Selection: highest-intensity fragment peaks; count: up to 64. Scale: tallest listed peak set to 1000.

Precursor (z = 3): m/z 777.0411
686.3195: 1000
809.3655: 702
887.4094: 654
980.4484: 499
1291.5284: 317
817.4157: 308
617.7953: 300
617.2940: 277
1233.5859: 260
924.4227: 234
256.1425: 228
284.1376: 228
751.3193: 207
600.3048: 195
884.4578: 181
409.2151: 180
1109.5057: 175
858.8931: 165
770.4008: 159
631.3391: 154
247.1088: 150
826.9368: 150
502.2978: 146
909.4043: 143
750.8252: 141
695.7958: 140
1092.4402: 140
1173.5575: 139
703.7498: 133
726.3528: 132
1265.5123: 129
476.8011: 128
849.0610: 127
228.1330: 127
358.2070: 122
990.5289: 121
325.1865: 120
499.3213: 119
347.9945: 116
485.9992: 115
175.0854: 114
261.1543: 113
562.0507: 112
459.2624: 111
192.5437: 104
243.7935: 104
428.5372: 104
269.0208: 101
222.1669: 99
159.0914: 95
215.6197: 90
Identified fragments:
261.15 → y2 +GK[Carbamidomethyl]
502.30 → y5 +ALG
631.34 → y6 +E
817.42 → y7 +W
409.22 → y7++
1233.59 → y11
617.29 → y11++
809.37 → y15-H2O++
228.13 → int LGG
325.19 → int QPV
159.09 → Imm-W
617.80 → y11++ isotope
Sequence: AQPVQVAEGSEPDGFWEALGGK[Carbamidomethyl] (confidence 15%); else AQPVQVAEGSEPDGFWE[Carbamidomethyl]ALGGK (confidence 10%); else another sequence or form (confidence 75%)
Localization is not certain.
Observed mass: 2328.101 Da

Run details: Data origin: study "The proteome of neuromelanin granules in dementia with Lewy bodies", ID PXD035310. Species of origin: Homo sapiens. Digestion: trypsin. Acquisition details: instrument Orbitrap Fusion Lumos, fragmentation HCD.